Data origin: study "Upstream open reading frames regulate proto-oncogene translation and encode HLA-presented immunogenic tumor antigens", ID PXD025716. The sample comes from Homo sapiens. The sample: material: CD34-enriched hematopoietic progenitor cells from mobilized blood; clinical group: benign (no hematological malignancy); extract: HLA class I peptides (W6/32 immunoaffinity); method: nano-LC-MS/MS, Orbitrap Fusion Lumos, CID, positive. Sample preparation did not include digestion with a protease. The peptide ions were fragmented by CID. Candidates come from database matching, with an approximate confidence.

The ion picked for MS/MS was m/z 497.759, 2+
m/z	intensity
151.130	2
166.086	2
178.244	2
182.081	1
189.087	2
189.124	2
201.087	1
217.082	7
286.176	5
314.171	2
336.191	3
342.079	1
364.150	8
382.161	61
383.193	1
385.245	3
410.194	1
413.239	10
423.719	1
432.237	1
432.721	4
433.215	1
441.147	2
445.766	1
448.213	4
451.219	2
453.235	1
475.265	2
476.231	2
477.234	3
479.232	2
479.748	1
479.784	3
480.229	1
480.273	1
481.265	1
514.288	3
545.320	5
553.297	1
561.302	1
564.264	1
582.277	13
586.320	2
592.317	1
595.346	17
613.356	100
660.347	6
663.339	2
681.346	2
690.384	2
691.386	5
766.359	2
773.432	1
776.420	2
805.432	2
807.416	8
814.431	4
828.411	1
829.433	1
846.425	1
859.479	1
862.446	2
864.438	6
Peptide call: AEIVSIDTF - near certain
Modified residues: none; Formula: C45H71N9O16; Calculated mass: 993.5019 Da; Intensity explained: 71%; Bond coverage: 5 of 8; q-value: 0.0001; Observed mass: 993.503 Da; Order taken from the database: A1-E2, S5-I6, D7-T8
Annotation:
613.356  b6+
382.161  y3+
595.346  b6-H2O+
582.277  y5+
413.239  b4+
364.150  y3-H2O+
217.082  internal-DT
286.176  a3+
477.234  y4-H2O+
385.245  a4+
166.086  y1+
314.171  b3+
681.346  y6+
776.420  y7-H2O+
663.339  y6-H2O+
189.087  internal-DT-CO
829.433  b8+
564.264  y5-H2O+
201.087  b2+